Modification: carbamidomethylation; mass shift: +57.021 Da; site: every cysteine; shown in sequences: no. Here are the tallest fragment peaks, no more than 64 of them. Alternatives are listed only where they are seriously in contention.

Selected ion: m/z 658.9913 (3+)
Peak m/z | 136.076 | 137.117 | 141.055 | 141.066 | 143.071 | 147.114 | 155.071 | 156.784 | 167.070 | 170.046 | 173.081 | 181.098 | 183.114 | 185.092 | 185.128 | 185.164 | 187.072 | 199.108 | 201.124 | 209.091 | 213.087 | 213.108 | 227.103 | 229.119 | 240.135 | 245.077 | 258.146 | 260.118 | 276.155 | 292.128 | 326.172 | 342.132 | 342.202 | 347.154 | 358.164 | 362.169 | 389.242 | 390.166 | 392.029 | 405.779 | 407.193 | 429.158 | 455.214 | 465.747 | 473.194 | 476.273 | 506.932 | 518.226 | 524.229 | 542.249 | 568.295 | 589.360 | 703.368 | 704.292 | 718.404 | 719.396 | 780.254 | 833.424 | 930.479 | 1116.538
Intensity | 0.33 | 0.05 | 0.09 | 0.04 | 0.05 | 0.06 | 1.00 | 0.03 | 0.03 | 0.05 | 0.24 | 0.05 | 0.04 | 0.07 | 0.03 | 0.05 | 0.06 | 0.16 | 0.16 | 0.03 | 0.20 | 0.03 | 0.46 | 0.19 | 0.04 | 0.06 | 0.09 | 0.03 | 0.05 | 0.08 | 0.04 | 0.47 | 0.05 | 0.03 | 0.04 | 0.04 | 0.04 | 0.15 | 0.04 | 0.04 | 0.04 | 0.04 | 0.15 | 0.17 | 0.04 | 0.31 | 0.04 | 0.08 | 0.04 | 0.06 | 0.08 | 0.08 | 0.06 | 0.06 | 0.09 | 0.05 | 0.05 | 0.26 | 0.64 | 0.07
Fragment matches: 147.114 (y1) | 276.155 (y2) | 389.242 (y3) | 476.273 (y4) | 589.360 (y5) | 718.404 (y6) | 833.424 (y7) | 930.479 (y8) | 465.747 (y8++) | 1116.538 (y10) | 229.119 (b2) | 342.202 (b3) | 568.295 (b5) | 258.146 (y2-H2O) | 201.124 (a2) | 326.172 (int DLP) | 342.132 (int EPD) | 358.164 (int DEI) | 390.166 (int PEY) | 455.214 (int DLPE) | 518.226 (int PEYQ) | 542.249 (int PDEIS) | 704.292 (int PEYQGE) | 136.076 (imm Y)
Top candidate: IDLPEYQGEPDEISIQ[+0.9840]K (firm)
PTMs: deamidation on Q16
Matched intensity: 52%
Bond coverage: 12 of 16
Taxon: Homo sapiens
Precursor neutral mass: 1973.952 Da

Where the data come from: Sample origin: Homo sapiens. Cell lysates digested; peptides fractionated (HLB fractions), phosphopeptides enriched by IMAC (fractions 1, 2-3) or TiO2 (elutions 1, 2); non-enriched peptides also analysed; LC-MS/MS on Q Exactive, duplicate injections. The sample: material: cultured colon cancer cells; method: Q Exactive LC-MS/MS. Proteolytic enzyme: trypsin. Fragmentation method: HCD.